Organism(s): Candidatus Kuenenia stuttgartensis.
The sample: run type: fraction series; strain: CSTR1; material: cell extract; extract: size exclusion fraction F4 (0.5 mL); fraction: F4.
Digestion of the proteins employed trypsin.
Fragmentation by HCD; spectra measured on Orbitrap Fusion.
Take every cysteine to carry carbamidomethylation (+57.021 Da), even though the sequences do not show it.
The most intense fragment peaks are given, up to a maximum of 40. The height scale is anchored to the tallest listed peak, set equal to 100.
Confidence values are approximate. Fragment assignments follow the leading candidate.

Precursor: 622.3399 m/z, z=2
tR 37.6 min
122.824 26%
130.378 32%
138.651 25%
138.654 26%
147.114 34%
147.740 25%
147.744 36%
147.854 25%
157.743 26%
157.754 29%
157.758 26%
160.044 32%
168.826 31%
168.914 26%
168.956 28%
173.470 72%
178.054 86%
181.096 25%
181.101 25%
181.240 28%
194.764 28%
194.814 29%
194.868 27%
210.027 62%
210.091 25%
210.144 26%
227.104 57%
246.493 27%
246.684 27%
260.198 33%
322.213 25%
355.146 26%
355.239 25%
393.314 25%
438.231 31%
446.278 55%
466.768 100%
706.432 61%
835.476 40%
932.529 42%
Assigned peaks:
y1 147.114
y2 260.198
y3 446.278
y7++ 466.768
y5 706.432
y6 835.476
y7 932.529
Proposed peptides:
  [-17.0265]-QLSPEFIWLK | 0.99
Mods: cyclisation to pyroglutamate on the N-terminus
Calculated monoisotopic mass: 1242.6649 Da
Mass error: +0.3 ppm
Bonds covered: 6 of 9
Observed mass: 1242.665 Da
Order taken from the database: Q1-S3, F6-I7